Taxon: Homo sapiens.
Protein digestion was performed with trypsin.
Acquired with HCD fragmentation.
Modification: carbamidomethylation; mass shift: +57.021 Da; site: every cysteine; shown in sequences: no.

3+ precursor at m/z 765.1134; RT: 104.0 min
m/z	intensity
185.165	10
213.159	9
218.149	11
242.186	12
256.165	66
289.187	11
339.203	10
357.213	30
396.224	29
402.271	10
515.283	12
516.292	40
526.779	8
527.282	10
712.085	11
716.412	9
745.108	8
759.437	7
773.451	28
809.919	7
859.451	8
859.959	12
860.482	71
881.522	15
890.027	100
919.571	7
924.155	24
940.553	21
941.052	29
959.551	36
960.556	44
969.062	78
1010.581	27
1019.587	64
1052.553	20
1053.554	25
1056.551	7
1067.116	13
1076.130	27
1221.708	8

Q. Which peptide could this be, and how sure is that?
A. [+43.0058]-VLTGTPLRPGVSIVSGNTVLAAK - 0.99

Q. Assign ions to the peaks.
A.
ion	m/z
y18^2	890.027
y20^2	969.062
y9	860.482
b2	256.165
y21^2	1019.587
b9-H2O	960.556
y10	959.551
b3	357.213
y19^2 isotope	941.052
b4-H2O	396.224
y8	773.451
y22^2	1076.130
y21-H2O^2	1010.581
y19^2	940.553
b8	881.522
y22-H2O^2	1067.116
b5	515.283
y2	218.149
y3	289.187
b3-H2O	339.203
int IV-CO	185.165
y4	402.271
int IV	213.159
prec-NH3^3	759.437

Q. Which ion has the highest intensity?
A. The m/z 890.027 peak is y18^2, meaning the last 18 residues (PLRPGVSIVSGNTVLAAK), charge 2+.

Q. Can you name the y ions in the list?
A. y2, y3, y4, y8, y9, y10, y18, y19, y20, y21 and y22.

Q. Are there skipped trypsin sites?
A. It has none.